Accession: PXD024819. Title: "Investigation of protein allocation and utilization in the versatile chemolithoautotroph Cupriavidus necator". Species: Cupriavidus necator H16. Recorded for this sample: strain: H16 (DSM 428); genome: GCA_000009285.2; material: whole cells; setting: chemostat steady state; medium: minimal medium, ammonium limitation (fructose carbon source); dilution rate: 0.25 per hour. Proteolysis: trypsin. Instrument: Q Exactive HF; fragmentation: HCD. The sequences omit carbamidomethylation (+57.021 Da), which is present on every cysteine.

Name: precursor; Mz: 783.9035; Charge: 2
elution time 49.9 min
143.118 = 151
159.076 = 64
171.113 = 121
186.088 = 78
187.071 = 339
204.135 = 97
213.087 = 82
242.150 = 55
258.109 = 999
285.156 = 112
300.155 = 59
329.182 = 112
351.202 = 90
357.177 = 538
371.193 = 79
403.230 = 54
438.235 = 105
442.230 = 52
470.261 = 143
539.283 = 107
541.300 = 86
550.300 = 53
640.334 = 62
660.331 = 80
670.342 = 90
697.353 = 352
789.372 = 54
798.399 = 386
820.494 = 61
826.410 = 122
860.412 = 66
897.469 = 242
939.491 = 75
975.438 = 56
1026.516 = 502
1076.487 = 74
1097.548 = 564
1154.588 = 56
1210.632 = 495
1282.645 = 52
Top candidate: DAAVLAEVTGTTSFGK (0.99)
PTMs: none | Theoretical neutral mass: 1565.7937 Da | Mass error: -0.8 ppm | Explained intensity: 83% | Taxon: Cupriavidus necator | Neutral mass: 1565.792 Da
Assignments:
143.118  int. AV-CO
159.076  a2
171.113  int. AV
187.071  b2
204.135  y2
242.150  int. AAV
258.109  b3
300.155  int. AEV
329.182  a4
351.202  y3
357.177  b4
438.235  y4
470.261  b5
539.283  y5
541.300  b6
640.334  y6
670.342  b7
697.353  y7
798.399  y8
897.469  y9
1026.516  y10
1097.548  y11
1210.632  y12
Probable co-eluting peptide: IHTLIIEPSVGLTDAEADDIAR [z=3] - y6 660.331, y7 789.372, b7 820.494, y8 860.412, y9 975.438, y10 1076.487